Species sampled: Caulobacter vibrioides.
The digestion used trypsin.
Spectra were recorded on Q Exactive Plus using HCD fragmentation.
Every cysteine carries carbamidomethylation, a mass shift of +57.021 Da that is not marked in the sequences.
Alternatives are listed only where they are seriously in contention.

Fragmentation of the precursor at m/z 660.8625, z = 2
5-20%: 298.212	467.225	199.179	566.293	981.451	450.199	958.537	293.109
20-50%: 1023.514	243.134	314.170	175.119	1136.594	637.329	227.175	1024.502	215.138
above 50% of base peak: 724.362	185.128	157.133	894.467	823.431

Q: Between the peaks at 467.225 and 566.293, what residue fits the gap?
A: The residue mass of valine (V) is 99.068, which matches the gap of 99.068.

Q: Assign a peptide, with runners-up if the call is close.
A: AILEAVSAVYER
Confidence: 0.99

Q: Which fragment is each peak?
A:
m/z 724.362: y(6)
m/z 185.128: b(2)
m/z 157.133: a(2)
m/z 894.467: y(8)
m/z 823.431: y(7)
m/z 1023.514: y(9)
m/z 243.134: internal LE
m/z 314.170: internal LEA
m/z 175.119: y(1)
m/z 1136.594: y(10)
m/z 637.329: y(5)
m/z 227.175: internal IL
m/z 215.138: internal LE-CO
m/z 298.212: b(3)
m/z 467.225: y(3)
m/z 199.179: internal IL-CO
m/z 566.293: y(4)
m/z 450.199: y(3)-NH3

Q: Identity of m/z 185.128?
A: The peak at m/z 185.128 is the ion b(2), which here means the first 2 residues (AI), charge 1+.